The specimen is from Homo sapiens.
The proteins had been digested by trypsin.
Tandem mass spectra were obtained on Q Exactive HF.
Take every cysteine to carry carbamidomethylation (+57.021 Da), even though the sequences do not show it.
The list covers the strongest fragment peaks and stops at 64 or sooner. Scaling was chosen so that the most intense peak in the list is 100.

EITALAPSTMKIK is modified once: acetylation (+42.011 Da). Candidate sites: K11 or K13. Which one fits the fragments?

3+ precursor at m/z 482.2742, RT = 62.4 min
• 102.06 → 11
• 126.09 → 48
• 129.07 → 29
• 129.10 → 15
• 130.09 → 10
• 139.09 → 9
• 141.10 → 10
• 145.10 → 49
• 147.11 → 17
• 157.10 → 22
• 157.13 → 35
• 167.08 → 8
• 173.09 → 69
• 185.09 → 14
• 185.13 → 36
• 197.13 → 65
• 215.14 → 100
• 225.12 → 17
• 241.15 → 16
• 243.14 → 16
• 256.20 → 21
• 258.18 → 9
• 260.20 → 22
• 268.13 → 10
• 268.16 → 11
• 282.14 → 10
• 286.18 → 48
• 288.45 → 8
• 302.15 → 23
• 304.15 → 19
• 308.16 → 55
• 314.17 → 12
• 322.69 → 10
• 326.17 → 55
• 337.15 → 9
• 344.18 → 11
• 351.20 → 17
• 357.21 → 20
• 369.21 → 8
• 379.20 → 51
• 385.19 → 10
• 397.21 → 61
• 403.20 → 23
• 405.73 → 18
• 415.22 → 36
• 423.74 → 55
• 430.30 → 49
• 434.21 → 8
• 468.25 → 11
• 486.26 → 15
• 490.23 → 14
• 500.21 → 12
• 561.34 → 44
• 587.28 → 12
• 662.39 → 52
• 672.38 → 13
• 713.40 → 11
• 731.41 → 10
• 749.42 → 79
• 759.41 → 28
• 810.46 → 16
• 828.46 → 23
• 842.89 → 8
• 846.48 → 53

K11, not K13, is consistent with y1 at 147.11 and y2 at 260.20. The modification is assigned to K11: EITALAPSTMK[+42.0106]IK.

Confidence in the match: 0.98
Peak labels: a1 (102.06), imm K(ac)-NH3 (126.09), y1-H2O (129.10), y1-NH3 (130.09), internal TA-CO (145.10), y1 (147.11), internal PS-CO (157.10), internal AL-CO (157.13), internal PS-H2O (167.08), internal TA (173.09), internal PS (185.09), internal AL (185.13), a2 (215.14), b2-H2O (225.12), b2 (243.14), y2 (260.20), internal ITA-H2O (268.16), internal ITA (286.18), internal MK[+42.0106] (302.15), y5-H2O++ (322.69), b3-H2O (326.17), b3 (344.18), internal TALA (357.21), internal LAPS (369.21), internal TMK[+42.0106]-H2O (385.19), b4-H2O (397.21), internal TMK[+42.0106] (403.20), b4 (415.22), y7++ (423.74), y3 (430.30), internal STMK[+42.0106] (490.23), y4 (561.34), internal PSTMK[+42.0106] (587.28), y5 (662.39), y6-H2O (731.41), y6 (749.42), y7-H2O (828.46), y7 (846.48)